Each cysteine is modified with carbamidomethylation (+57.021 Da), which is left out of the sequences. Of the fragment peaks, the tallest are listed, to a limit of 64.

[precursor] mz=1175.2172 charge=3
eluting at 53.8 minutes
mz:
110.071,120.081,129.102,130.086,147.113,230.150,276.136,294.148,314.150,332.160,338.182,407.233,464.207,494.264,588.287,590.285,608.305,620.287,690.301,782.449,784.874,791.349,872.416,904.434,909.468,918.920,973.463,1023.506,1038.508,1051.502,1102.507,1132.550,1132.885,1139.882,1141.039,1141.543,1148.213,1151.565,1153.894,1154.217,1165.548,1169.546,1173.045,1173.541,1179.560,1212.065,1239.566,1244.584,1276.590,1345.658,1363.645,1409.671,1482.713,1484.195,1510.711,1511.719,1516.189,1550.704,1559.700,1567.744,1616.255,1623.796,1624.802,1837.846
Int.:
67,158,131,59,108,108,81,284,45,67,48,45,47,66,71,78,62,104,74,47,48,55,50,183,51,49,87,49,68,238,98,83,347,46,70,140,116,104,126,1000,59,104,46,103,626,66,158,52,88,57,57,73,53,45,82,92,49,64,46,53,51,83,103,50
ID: FRCPETLFQPSFIGM[Oxidation]ESAGIHETTYNSIM[Oxidation]K
Confidence: 99%
Competing matches: nothing close
Modified residues: oxidation on M15 and oxidation on M29
Elemental formula: C155H235N39O49S3
Error: +1.1 ppm
Matched intensity: 65%
Precursor neutral mass: 3522.630 Da
Fragment assignments: 147.113: y1, 294.148: y2, 407.233: y3, 494.264: y4, 608.305: y5, 872.416: y7, 973.463: y8, 1102.507: y9, 1239.566: y10, 620.287: y10(2+), 1409.671: y12, 1567.744: y14, 1173.045: y21(2+), 464.207: b3, 690.301: b5, 791.349: b6, 904.434: b7, 1051.502: b8, 1179.560: b9, 590.285: b9(2+), 1363.645: b11, 1510.711: b12, 1623.796: b13, 129.102: y1-18, 130.086: y1-17, 230.150: y2-64, 276.136: y2-18, 909.468: y8-64, 1038.508: y9-64, 588.287: y10-64(2+), 1550.704: y14-17, 1141.039: y21-64(2+), 1023.506: a8, 1151.565: a9, 1482.713: a12, 1169.546: precursor-17(3+), 314.150: int(PSF-18), 332.160: int(PSF), 110.071: immonium H, 120.081: immonium F, 1141.543: y21-64(2+)+i, 1173.541: y21(2+)+i, 1511.719: b12+i, 1624.802: b13+i

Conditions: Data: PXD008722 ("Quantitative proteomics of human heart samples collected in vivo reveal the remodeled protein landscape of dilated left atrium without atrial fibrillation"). Source species: Homo sapiens. Conditions of this sample: material: right atrium biopsy; clinical group: mitral valve regurgitation; fraction: 5. Digest: trypsin. Spectra were recorded on Q Exactive using HCD fragmentation.